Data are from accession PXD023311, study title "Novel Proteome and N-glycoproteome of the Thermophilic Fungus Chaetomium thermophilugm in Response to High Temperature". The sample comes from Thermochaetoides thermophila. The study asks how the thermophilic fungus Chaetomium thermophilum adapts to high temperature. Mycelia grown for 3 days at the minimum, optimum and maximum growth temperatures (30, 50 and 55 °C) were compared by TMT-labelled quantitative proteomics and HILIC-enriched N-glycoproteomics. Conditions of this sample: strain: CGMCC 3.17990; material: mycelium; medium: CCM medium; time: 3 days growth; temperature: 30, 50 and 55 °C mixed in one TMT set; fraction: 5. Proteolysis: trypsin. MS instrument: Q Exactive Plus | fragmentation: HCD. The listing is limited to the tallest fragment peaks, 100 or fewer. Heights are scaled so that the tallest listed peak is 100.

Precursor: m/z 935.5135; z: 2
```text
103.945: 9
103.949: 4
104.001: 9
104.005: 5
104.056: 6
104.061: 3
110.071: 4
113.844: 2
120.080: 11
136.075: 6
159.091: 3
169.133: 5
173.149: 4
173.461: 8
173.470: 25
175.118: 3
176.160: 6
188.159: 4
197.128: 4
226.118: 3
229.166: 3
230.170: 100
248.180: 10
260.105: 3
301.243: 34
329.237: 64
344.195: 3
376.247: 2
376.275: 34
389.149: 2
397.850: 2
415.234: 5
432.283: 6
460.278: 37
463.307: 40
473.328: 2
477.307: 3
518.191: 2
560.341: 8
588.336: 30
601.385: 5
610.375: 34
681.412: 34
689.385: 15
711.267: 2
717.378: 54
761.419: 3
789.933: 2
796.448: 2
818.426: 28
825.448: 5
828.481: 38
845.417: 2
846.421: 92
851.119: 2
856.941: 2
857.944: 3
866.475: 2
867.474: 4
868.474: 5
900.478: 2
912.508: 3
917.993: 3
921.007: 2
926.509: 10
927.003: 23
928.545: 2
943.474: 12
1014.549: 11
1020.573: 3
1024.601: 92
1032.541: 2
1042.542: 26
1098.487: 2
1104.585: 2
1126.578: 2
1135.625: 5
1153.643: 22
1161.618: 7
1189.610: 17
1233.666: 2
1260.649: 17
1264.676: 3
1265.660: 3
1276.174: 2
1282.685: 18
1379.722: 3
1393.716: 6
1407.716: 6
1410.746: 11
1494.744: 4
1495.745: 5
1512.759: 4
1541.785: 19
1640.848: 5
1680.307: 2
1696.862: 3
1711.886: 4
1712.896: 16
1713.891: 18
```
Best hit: [+229.1629]-VMQEEPVFAFSK[+229.1629]
P(correct): 0.99
Modifications: a TMT 6/10/11-plex tag on the N-terminus and a TMT 6/10/11-plex tag on K12 | Error: +0.7 ppm | Explained intensity: 80% | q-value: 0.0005 | Source protein: Glutaminase-like protein (CTHT_0062180, G0SE26) | Protein positions: 255-266 | Measured neutral mass: 1869.012 Da
Peaks accounted for:
Imm-F	120.080
int(PV-CO)	169.133
int(PV)	197.128
intact tag	230.170
int(MQ)	260.105
a1	301.243
b1	329.237
int(PVF)	344.195
y1	376.275
int(MQE)	389.149
int(PVFA)	415.234
a2	432.283
b2	460.278
y2	463.307
int(MQEE)	518.191
a3	560.341
b3	588.336
y3	610.375
y4	681.412
a4	689.385
b4	717.378
a5	818.426
y5	828.481
b5	846.421
prec-H2O++	926.509
prec-NH3++	927.003
b6	943.474
a7	1014.549
y7	1024.601
b7	1042.542
y8-H2O	1135.625
y8	1153.643
a8	1161.618
b8	1189.610
b9	1260.649
y9-H2O	1264.676
y9-NH3	1265.660
y9	1282.685
a10	1379.722
y10-NH3	1393.716
b10	1407.716
y10	1410.746
b11	1494.744
b11 M+1	1495.745
y11	1541.785